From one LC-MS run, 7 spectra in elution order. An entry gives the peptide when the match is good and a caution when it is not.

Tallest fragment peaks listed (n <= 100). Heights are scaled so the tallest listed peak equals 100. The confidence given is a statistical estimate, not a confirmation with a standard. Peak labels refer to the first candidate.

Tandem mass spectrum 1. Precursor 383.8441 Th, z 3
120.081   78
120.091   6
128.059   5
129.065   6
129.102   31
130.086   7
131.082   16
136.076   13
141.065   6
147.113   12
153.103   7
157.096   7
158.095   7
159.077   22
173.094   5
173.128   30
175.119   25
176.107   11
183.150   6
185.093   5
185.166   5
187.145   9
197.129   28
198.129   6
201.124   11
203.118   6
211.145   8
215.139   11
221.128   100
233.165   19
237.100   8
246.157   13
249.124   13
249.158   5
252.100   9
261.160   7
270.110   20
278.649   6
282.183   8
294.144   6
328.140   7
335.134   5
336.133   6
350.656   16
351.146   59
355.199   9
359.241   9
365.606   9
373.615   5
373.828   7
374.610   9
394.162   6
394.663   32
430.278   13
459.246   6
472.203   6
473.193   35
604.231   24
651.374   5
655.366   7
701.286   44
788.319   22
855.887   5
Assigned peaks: imm(F) (120.08), int(SP-CO) (157.10), y1-NH3 (159.08), int(LS-CO) (173.13), int(SP) (185.09), int(LS) (201.12), a2 (221.13), int(FL-CO) (233.17), y3²⁺ (237.10), b2 (249.12), int(FL) (261.16), y2 (336.13), y5²⁺ (351.15), y6²⁺ (394.66), y3 (473.19), y4 (604.23), y5 (701.29), y6 (788.32)
Putative IDs:
1. TFLSPMHC(+57.02)R(+0.98) - 90%
Intensity explained: 55%
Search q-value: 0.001
Residues the ladder does not order: T1-F2, C8-R9

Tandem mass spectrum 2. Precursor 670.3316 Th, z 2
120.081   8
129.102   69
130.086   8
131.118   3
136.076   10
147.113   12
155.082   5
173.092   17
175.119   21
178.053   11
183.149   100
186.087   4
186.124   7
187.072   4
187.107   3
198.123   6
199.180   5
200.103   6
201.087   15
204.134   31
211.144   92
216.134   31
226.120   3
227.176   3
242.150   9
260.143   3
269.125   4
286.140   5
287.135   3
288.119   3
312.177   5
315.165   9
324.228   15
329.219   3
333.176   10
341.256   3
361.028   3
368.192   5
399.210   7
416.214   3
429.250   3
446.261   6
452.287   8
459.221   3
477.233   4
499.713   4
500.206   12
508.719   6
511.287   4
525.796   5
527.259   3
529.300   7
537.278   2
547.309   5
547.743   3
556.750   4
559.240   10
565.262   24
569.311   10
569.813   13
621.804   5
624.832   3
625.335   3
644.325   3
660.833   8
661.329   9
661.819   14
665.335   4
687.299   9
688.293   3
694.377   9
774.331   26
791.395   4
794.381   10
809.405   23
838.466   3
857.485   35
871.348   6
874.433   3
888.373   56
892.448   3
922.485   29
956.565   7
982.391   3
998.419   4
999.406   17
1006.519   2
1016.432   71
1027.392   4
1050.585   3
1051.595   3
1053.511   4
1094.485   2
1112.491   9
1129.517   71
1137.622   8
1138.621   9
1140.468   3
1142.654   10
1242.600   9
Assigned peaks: y1 (175.12), a2 (183.15), int(II-CO) (199.18), b2 (211.14), int(II) (227.18), int(IQ) (242.15), y2 (312.18), b3 (324.23), y3 (399.21), b4 (452.29), y8-H2O²⁺ (499.71), y8-NH3²⁺ (500.21), y8²⁺ (508.72), y9-NH3²⁺ (556.75), y4 (559.24), y9²⁺ (565.26), y10²⁺ (621.80), parent-H2O²⁺ (661.33), parent-NH3²⁺ (661.82), y5 (687.30), y6 (774.33), y7-NH3 (871.35), y7 (888.37), y8-H2O (998.42), y8-NH3 (999.41), y8 (1016.43), y9-NH3 (1112.49), y9 (1129.52), y10 (1242.60)
Putative IDs:
1. PIIQNSQC(+57.02)SHR - 99%
Intensity explained: 52%
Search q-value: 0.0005
Residues the ladder does not order: none

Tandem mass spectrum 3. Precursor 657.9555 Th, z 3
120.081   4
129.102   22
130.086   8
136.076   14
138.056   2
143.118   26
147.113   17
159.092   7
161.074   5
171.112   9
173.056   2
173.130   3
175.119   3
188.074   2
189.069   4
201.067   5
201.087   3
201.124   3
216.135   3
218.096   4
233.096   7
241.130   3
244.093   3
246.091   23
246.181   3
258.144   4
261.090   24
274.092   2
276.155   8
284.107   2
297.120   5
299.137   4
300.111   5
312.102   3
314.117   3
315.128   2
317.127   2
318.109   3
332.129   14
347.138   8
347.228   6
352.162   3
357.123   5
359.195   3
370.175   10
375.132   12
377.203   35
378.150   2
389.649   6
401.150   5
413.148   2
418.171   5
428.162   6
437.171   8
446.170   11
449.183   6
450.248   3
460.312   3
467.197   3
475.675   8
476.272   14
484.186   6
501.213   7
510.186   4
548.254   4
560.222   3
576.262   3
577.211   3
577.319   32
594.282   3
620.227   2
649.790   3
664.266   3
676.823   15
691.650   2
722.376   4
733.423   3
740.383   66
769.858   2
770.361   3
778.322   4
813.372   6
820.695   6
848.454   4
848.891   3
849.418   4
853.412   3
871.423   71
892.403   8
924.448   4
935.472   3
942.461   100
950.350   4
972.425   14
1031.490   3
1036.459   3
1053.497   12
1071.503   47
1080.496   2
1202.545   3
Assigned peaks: y1-H2O (129.10), y1-NH3 (130.09), y1 (147.11), imm(W) (159.09), y2 (246.18), b2 (300.11), y3 (347.23), b6²⁺ (389.65), b3 (437.17), y4 (460.31), b8²⁺ (475.68), b9-H2O²⁺ (510.19), b11²⁺ (620.23), y6 (733.42), y7 (848.45), y8 (935.47), b8 (950.35)
Putative IDs:
1. C(+39.99)RHPEDGDSSDSWITVK - 40%

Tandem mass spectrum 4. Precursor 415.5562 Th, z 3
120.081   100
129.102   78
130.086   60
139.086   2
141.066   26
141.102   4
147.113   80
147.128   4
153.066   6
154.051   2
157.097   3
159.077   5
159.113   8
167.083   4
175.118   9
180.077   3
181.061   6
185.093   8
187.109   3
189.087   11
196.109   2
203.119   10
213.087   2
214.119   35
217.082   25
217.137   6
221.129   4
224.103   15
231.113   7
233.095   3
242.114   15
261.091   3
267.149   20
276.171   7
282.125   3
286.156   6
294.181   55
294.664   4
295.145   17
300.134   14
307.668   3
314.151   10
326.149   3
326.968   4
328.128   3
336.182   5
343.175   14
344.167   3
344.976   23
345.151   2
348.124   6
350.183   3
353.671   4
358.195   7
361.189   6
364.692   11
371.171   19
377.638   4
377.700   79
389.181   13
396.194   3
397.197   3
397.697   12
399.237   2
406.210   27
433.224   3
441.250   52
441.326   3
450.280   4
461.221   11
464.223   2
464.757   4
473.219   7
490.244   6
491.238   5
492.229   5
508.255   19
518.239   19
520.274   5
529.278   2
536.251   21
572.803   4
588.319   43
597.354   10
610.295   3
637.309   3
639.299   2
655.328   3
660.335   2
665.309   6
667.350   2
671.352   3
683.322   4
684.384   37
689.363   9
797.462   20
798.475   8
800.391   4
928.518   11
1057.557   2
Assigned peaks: imm(F) (120.08), a2 (159.11), y1 (175.12), b2 (187.11), y6²⁺ (399.24), y3 (450.28), y7²⁺ (464.76), y8-H2O²⁺ (520.27), y8²⁺ (529.28), y9²⁺ (572.80), y4 (597.35), y5-NH3 (667.35), y5 (684.38), y6 (797.46), y7 (928.52), y8 (1057.56)
Putative IDs:
1. VSEMISFFKR picked at isotope +1 - 95%
Intensity explained: 17%
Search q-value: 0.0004
Residues the ladder does not order: F8-K9

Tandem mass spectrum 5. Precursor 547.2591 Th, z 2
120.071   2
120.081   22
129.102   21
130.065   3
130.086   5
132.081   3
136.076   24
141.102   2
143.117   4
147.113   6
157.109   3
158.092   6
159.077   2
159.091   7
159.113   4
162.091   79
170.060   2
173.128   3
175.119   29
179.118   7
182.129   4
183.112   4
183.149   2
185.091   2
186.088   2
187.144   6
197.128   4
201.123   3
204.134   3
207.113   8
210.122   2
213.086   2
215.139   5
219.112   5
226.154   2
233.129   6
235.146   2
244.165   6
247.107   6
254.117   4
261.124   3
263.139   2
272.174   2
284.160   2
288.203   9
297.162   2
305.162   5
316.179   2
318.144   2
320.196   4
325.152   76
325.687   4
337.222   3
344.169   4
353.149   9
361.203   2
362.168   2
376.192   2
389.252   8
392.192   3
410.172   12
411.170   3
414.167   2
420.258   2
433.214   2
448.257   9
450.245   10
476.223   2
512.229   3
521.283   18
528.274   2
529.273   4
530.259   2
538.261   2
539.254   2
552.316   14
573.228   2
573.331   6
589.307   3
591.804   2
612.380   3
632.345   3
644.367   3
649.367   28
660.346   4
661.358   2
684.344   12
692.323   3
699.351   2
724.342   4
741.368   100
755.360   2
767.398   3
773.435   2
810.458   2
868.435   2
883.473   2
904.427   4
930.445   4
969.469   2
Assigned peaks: imm(F) (120.08), imm(Y) (136.08), y1-H2O (157.11), y1-NH3 (158.09), a1 (162.09), y1 (175.12), int(AF) (219.11), y2-NH3 (305.16), a2 (325.15), b2 (353.15), b3 (410.17), y4-NH3 (433.21), y4 (450.25), y5 (521.28), b4 (573.23), y6 (684.34), y7-NH3 (724.34), y7 (741.37), y8 (904.43)
Putative IDs:
1. (+26.02)-YYGYAGAFR - 85%
Intensity explained: 57%
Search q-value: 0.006
Residues the ladder does not order: G6-F8

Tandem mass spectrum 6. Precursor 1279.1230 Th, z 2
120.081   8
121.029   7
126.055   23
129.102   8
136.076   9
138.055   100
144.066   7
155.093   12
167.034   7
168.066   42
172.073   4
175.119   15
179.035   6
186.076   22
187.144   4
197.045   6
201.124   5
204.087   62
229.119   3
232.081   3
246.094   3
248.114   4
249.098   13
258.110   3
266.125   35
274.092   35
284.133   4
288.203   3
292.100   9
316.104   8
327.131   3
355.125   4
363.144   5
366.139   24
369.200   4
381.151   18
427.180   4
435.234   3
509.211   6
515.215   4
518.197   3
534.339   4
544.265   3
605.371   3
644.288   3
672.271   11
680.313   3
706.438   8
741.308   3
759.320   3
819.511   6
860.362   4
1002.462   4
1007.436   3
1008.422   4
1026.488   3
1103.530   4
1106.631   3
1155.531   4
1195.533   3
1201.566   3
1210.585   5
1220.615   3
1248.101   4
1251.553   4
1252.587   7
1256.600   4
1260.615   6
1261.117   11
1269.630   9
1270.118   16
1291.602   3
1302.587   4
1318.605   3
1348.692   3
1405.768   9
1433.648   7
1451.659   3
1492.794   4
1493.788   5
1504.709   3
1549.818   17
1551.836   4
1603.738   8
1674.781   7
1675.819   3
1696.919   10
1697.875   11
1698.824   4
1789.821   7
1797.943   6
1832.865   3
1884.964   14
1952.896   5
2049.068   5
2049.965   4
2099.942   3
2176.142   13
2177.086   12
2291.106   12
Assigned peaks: imm(F) (120.08), imm(Y) (136.08), y1 (175.12), b2-H2O (248.11), b2-NH3 (249.10), b2 (266.13), y2 (288.20), b3-H2O (363.14), b3 (381.15), b5 (509.21), y4 (534.34), y5 (605.37), b6 (672.27), y6 (706.44), b7-H2O (741.31), b7 (759.32), y7 (819.51), b8 (860.36), b9 (1007.44), y9 (1106.63), y23-NH3²⁺ (1201.57), parent-H2O²⁺ (1269.63), parent-NH3²⁺ (1270.12), y13 (1405.77), y14 (1492.79), y14 13C (1493.79), y15 (1549.82), y17 (1797.94), y18 (1884.96), y22 (2291.11)
Putative IDs:
1. HQN(+0.98)GAYSTFGSGAGNTWLTAFVLR picked at isotope +1 - 90%
Intensity explained: 29%
Residues the ladder does not order: H1-Q2, G4-A5, G12-N15, T16-W17, F21-V22

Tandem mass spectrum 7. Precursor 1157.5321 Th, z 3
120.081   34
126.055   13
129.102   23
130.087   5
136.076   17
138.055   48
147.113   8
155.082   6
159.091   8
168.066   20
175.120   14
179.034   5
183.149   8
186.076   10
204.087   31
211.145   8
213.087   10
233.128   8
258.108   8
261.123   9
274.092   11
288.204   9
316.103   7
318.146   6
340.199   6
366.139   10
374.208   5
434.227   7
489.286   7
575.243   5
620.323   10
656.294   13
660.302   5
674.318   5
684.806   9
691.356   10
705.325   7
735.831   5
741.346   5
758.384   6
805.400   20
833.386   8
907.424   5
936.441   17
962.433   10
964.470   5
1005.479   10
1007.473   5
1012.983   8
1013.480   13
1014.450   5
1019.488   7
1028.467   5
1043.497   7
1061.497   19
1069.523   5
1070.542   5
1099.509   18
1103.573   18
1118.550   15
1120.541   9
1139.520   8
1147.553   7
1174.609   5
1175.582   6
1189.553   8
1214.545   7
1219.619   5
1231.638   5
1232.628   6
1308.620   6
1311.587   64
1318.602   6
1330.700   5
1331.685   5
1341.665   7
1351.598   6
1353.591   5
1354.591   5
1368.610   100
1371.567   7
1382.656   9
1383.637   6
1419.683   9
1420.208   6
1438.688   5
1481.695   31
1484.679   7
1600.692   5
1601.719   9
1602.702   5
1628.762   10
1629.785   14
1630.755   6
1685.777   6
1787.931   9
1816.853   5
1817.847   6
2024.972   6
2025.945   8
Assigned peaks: imm(F) (120.08), imm(Y) (136.08), int(GP) (155.08), y1 (175.12), int(PD) (213.09), int(QE) (258.11), y2 (288.20), y4 (489.29), y5 (620.32), y11²⁺ (656.29), y12²⁺ (684.81), y6 (691.36), b6 (705.33), y13²⁺ (741.35), y7 (805.40), b7 (833.39), y8 (936.44), b8 (962.43), b9-H2O (1043.50), b9 (1061.50), y9 (1099.51), b11 (1189.55), y10 (1214.55), y11 (1311.59), b12 (1318.60), y12-NH3 (1351.60), y12 (1368.61), y13 (1481.70), y14 (1628.76), y16 (1816.85), y16 13C (1817.85)
Putative IDs:
1. DSTKC(+57.02)LQEVGAETSFSTFLGPDYMNAMNSLR picked at isotope +1 - 99%
Intensity explained: 46%
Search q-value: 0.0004
Residues the ladder does not order: D1-L6, G10-A11, T13-F15, S16-T17, N28-S29

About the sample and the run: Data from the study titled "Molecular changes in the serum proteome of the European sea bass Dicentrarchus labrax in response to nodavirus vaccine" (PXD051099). The sample under study is from Dicentrarchus labrax. Sample conditions: material: blood serum. Protease used: trypsin. Measurements were performed with Orbitrap Exploris 480 as the instrument.